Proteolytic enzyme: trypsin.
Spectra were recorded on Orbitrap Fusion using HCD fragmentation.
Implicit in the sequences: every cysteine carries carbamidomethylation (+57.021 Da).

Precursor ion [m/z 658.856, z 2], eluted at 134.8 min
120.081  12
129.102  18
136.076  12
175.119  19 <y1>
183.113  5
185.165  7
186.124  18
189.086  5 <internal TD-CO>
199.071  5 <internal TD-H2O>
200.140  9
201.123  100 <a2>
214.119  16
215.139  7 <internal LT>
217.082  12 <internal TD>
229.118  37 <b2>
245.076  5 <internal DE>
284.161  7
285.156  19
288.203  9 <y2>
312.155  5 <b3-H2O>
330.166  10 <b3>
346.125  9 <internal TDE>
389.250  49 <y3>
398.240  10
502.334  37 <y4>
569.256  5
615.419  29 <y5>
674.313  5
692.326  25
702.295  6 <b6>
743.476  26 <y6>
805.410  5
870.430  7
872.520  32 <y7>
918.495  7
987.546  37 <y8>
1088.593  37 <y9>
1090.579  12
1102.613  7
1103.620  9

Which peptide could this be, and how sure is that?
DLTDEQLITLR (secure, 99%)

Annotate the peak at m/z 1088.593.
The ion y9 gives the peak at m/z 1088.593; it corresponds to the last 9 residues (TDEQLITLR), charge 1+.

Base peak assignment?
mz=201.123; ion=a2; description=the first 2 residues (DL), charge 1+, minus CO

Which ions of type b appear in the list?
b2, b3 and b6.

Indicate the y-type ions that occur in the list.
y1, y2, y3, y4, y5, y6, y7, y8 and y9.